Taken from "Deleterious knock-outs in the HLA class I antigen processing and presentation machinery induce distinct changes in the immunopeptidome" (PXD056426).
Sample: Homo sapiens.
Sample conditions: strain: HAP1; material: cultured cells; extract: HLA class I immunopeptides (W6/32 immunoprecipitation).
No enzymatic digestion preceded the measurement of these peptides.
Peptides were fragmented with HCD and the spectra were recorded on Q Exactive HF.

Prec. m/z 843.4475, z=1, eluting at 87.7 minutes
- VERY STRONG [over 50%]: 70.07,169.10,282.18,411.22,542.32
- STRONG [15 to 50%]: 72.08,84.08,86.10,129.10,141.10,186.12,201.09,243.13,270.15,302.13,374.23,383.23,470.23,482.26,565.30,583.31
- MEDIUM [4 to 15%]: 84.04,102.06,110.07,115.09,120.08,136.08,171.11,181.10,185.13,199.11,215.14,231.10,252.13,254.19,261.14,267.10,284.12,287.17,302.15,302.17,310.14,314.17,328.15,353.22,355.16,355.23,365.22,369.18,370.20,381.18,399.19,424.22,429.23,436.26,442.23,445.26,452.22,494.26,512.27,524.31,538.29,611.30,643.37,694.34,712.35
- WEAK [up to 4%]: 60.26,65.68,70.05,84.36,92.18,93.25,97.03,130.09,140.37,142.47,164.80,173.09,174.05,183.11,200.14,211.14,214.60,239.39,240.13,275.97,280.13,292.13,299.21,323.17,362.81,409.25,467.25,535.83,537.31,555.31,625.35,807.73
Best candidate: AETPALEL
Estimated confidence: confident
Monoisotopic mass: 842.4385 Da
Matched intensity: 58%
Bond coverage: 6 of 7
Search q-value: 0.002
Marked peaks:
70.07  immonium P
84.04  immonium E-H2O
86.10  immonium L/I
102.06  immonium E
173.09  a2
201.09  b2
243.13  y2-H2O
252.13  int TPA-H2O
261.14  y2
270.15  int TPA
282.18  int PAL
302.13  b3
310.14  int ETP-H2O
314.17  int ALE
328.15  int ETP
374.23  y3
381.18  b4-H2O
383.23  int TPAL
399.19  b4
411.22  int PALE
442.23  a5
445.26  y4
452.22  b5-H2O
470.23  b5
524.31  y5-H2O
542.32  y5
555.31  a6
565.30  b6-H2O
583.31  b6
625.35  y6-H2O
643.37  y6
694.34  b7-H2O
712.35  b7